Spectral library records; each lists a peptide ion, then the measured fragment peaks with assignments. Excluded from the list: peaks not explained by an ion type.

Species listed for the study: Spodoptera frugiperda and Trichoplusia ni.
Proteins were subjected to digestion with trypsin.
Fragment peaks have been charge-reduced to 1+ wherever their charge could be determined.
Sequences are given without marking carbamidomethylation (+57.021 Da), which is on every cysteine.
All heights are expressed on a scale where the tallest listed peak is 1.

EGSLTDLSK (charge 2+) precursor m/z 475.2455
129.102[0.089] [y1-H2O]
130.086[0.039] [y1-NH3]
147.113[0.113] [y1]
159.076[0.021] [a2]
169.061[0.114] [b2-H2O]
173.129[0.140] [internal SL-CO]
187.071[0.039] [b2]
197.129[0.010] [internal LT-H2O]
201.123[0.072] [internal SL]
215.140[0.012] [internal LT]
216.134[0.076] [y2-H2O]
217.082[0.040] [internal TD]
234.145[0.305] [y2]
256.093[0.039] [b3-H2O]
274.103[0.019] [b3]
329.691[0.014] [y6-H2O^2]
330.165[0.047] [internal LTD]
347.229[0.194] [y3]
369.177[0.013] [b4-H2O]
373.210[0.020] [y7-H2O^2]
401.720[0.013] [y8-H2O^2]
417.198[0.054] [internal SLTD]
444.244[0.013] [y4-H2O]
462.256[0.327] [y4]
470.225[0.058] [b5-H2O]
545.293[0.046] [y5-H2O]
563.304[1.000] [y5]
658.379[0.020] [y6-H2O]
676.389[0.156] [y6]
763.426[0.130] [y7]
820.440[0.126] [y8]
Certainty: near certain, 99%

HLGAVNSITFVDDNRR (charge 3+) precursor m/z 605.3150
175.119[0.023] [y1]
223.135[0.023] [y3^2]
223.156[0.175] [a2]
251.151[0.161] [b2]
280.650[0.018] [y4^2]
445.265[0.024] [y3]
560.291[0.028] [y4]
599.310[0.016] [precursor-H2O^3]
599.649[0.021] [precursor-H2O^3 13C]
904.429[0.018] [y7-NH3]
1005.477[0.047] [y8-NH3]
1336.655[0.041] [y11]
1435.731[0.043] [y12]
1506.772[0.049] [y13]
1546.776[0.060] [y14-NH3]
1563.789[1.000] [y14]
1676.872[0.482] [y15]
1813.941[0.444] [precursor]
Certainty: near certain, 99%

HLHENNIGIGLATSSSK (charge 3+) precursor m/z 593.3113
129.102[0.013] [y1-H2O]
143.118[0.044] [internal IG-CO]
147.113[0.017] [y1]
171.114[0.029] [internal IG]
223.156[0.014] [a2]
228.135[0.014] [internal NI]
234.145[0.029] [y2]
251.150[0.030] [b2]
321.176[0.038] [y3]
364.166[0.025] [b6-H2O^2]
370.199[0.043] [b3-H2O]
388.208[0.019] [b3]
420.707[0.013] [b7-H2O^2]
495.196[0.046] [internal HENN]
509.258[0.135] [y5]
517.251[0.026] [b4]
562.284[0.017] [y6-H2O]
580.295[0.226] [y6]
587.638[0.014] [precursor-NH3^3]
603.304[0.020] [a5]
631.296[0.195] [b5]
693.380[0.112] [y7]
717.344[0.177] [a6]
727.327[0.022] [b6-H2O]
728.311[0.106] [b6-NH3]
732.385[0.039] [y8-H2O]
745.338[1.000] [b6]
750.400[0.632] [y8]
807.399[0.026] [b16-H2O^2]
830.428[0.251] [a7]
841.400[0.020] [b7-NH3]
858.421[0.161] [b7]
863.487[0.119] [y9]
898.416[0.155] [b8-NH3]
902.494[0.032] [y10-H2O]
915.443[0.582] [b8]
920.506[0.635] [y10]
1028.524[0.023] [b9]
1033.588[0.017] [y11]
1085.545[0.089] [b10]
Certainty: near certain, 99%

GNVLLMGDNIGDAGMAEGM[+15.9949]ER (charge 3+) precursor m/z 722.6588
172.071[0.513] [b2]
175.119[0.084] [y1]
243.147[0.115] [a3]
244.092[0.086] [internal GDA]
271.141[0.619] [b3]
356.230[0.101] [a4]
384.226[0.184] [b4]
444.219[0.122] [y4-CH4SO]
508.223[0.606] [y4]
573.261[0.101] [y5-CH4SO]
637.263[0.376] [y5]
644.303[0.427] [y6-CH4SO]
708.297[1.000] [y6]
896.364[0.426] [y8]
967.394[0.287] [y9]
1075.448[0.338] [y11-CH4SO]
1139.440[0.543] [y11]
1976.865[0.107] [y19-H2O]
Certainty: near certain, 99%

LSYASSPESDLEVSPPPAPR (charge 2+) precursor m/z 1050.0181
136.075[0.304] [Imm-Y]
346.178[0.266] [b3-H2O]
537.318[0.150] [y5]
634.368[0.802] [y6]
721.395[0.625] [y7]
820.460[0.122] [y8]
949.515[0.095] [y9]
1062.604[0.421] [y10]
1264.641[0.133] [y12]
1490.754[1.000] [y14]
1577.784[0.303] [y15]
1664.823[0.161] [y16]
Certainty: near certain, 99%